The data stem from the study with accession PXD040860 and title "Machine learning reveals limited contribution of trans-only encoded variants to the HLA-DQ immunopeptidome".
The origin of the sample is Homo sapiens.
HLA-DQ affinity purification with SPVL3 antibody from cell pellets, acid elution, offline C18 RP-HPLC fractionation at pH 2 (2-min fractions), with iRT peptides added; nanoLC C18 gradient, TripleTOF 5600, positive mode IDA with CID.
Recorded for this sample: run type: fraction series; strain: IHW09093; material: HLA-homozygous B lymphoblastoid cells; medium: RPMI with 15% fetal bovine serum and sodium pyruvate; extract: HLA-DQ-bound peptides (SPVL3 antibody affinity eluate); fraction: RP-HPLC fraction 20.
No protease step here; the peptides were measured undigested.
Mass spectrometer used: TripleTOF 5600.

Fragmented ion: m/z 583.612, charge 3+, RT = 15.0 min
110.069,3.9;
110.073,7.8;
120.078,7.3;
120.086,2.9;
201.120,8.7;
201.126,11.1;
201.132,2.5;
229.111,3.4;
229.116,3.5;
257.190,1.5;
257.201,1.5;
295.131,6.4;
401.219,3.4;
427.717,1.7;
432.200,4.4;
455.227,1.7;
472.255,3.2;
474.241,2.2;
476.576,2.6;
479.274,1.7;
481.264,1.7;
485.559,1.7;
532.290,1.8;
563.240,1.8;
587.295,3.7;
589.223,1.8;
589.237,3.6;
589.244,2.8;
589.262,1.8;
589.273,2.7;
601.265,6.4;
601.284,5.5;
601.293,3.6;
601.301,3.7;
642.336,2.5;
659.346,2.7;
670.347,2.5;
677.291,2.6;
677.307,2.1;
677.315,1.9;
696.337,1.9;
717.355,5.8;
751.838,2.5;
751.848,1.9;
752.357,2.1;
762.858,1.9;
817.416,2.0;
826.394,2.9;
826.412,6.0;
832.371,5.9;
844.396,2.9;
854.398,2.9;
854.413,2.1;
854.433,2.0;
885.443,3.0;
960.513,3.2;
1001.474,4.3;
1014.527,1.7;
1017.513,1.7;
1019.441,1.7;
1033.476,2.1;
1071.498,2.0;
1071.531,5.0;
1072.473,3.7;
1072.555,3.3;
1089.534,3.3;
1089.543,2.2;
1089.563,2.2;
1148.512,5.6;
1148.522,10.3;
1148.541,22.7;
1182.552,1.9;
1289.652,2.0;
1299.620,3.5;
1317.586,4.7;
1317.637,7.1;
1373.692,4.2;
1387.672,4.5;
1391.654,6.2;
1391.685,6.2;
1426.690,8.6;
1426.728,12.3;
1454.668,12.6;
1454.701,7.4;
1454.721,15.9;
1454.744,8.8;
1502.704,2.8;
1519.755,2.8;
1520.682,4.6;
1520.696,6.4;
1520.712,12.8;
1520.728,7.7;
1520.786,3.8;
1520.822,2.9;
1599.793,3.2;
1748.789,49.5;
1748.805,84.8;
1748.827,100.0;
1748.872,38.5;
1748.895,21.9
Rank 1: DLEKDIRSDTSGHFE (confident, 99%)
Modified residues: none
Theoretical neutral mass: 1747.8013 Da
Bonds covered: 8 of 14
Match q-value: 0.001
Source protein: Annexin A7 (ANXA7, P20073)
Protein positions: 306-320
Organism: Homo sapiens
Measured neutral mass: 1747.814 Da
Assigned peaks:
110.073 imm H
120.078 imm F
201.126 a2
229.116 b2
295.131 y2
432.200 y3
587.295 b10++
601.284 b5
677.291 y6
696.337 y12++
751.848 y13-H2O++
752.357 y13-NH3++
817.416 y14++
1072.555 b9
1148.541 y10
1289.652 a12
1299.620 b12-H2O
1317.637 b12
1391.654 y12
1426.690 a13
1454.701 b13
1502.704 y13-H2O
1520.696 y13
1748.827 p